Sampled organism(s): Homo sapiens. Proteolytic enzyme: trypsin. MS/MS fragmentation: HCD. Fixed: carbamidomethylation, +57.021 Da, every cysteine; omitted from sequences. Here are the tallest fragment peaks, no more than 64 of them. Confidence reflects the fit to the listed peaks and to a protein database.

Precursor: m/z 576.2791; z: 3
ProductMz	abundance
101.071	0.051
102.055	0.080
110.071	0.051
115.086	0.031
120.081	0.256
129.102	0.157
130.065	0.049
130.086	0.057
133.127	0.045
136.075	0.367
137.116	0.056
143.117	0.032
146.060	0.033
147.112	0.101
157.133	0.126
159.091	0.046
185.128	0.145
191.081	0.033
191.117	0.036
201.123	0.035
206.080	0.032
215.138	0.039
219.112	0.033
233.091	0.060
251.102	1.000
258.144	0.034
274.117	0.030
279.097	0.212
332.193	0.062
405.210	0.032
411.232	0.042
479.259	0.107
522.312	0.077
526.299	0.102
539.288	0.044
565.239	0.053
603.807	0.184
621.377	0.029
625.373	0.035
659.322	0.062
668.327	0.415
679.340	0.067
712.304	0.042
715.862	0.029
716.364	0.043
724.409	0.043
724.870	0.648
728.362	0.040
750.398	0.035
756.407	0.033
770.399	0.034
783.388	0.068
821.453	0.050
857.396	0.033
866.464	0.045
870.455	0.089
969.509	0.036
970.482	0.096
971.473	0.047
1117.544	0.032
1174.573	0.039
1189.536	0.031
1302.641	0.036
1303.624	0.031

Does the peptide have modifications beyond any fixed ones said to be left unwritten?
Nope.

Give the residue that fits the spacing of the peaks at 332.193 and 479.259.
For a gap of 147.066, the match is phenylalanine (F), with residue mass 147.068.

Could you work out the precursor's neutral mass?
It is 1725.815 Da, since (m/z − 1.00728) × 3 gives that value.

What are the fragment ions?
147.112 (y1) | 332.193 (y3) | 479.259 (y4) | 679.340 (y6) | 539.288 (y9²⁺) | 603.807 (y10²⁺) | 668.327 (y11²⁺) | 724.870 (y12²⁺) | 279.097 (b2) | 129.102 (y1-H2O) | 130.086 (y1-NH3) | 258.144 (y2-NH3) | 659.322 (y11-H2O²⁺) | 715.862 (y12-H2O²⁺) | 716.364 (y12-NH3²⁺) | 251.102 (a2) | 101.071 (imm(Q)) | 102.055 (imm(E)) | 120.081 (imm(F)) | 136.075 (imm(Y))

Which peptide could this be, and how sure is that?
DYLEERLEAEFGQK (high)

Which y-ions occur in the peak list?
y1, y3, y4, y6, y9, y10, y11 and y12.